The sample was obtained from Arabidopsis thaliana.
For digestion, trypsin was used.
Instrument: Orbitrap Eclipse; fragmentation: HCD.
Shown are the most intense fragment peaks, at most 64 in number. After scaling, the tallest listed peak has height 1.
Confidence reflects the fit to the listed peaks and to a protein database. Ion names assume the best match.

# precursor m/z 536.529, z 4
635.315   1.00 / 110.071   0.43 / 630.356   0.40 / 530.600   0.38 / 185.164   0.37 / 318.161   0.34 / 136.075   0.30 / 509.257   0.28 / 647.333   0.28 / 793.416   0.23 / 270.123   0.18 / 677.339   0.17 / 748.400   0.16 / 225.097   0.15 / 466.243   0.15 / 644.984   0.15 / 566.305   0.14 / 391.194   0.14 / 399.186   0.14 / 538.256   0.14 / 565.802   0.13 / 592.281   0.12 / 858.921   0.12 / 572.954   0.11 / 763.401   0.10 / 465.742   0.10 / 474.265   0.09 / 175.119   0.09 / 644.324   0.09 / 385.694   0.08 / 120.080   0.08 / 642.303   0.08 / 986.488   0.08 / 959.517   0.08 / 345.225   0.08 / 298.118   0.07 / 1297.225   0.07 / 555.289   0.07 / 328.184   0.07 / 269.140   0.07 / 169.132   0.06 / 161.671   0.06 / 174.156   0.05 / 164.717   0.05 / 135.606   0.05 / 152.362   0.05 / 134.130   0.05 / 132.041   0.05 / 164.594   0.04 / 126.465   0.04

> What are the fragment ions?
Imm-H 110.07, Imm-F 120.08, y1 175.12, a2 185.16, y5²⁺ 318.16, b3 328.18, y3 391.19, y4 538.26, y14³⁺ 572.95, y5 635.32, y16³⁺ 644.32, y17³⁺ 677.34, y6 748.40, y14²⁺ 858.92, y8 986.49

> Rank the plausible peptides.
LVDVHEVHDLTHLPFSER
Probability: 99%
Looks chimeric with: QWYLSHYGVELGR (3+, m/z 536.60): y3 345.23, y4 474.27, y6 630.36, y7 793.42